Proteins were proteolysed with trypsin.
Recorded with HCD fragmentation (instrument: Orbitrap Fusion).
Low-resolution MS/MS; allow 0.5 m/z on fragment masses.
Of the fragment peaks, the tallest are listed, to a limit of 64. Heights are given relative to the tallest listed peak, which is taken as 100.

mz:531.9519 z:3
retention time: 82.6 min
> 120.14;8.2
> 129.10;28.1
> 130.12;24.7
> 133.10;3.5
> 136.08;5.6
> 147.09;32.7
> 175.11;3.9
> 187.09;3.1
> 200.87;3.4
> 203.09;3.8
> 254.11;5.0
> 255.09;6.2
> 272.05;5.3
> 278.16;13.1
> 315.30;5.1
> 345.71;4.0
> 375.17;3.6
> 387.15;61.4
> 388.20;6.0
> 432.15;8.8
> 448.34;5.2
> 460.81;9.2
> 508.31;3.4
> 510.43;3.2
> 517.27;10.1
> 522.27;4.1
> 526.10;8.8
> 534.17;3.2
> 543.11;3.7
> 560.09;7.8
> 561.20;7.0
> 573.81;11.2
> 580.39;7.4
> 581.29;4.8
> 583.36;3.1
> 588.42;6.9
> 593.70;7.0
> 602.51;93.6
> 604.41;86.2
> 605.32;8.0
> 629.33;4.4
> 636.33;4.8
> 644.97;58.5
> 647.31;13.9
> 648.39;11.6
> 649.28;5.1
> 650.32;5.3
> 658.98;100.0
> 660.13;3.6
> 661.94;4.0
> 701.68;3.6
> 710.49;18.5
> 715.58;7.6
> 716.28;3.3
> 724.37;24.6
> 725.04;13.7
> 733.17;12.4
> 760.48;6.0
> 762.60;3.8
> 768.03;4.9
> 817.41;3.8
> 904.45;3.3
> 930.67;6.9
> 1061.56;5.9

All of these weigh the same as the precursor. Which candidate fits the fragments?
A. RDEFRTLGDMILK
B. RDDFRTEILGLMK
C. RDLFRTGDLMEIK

Answer: B
Count of matched b and y ions: 8 for A, 18 for B and 8 for C.

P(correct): 0.99
Explained peaks:
- imm(F), 120.14
- a1 or y1-H2O, 129.10
- y1, 147.09
- b2-H2O, 254.11
- b2-NH3, 255.09
- b2, 272.05
- y2, 278.16
- b3, 387.15
- b3+i, 388.20
- y4, 448.34
- b7^2, 460.81
- b8^2 or b4-NH3, 517.27
- parent-H2O^3, 526.10
- b4, 534.17
- b9^2, 573.81
- b10^2, 602.51
- y10^2, 604.41
- b11^2, 658.98
- y11^2, 661.94
- y12-H2O^2, 710.49
- b12^2, 724.37
- y8, 904.45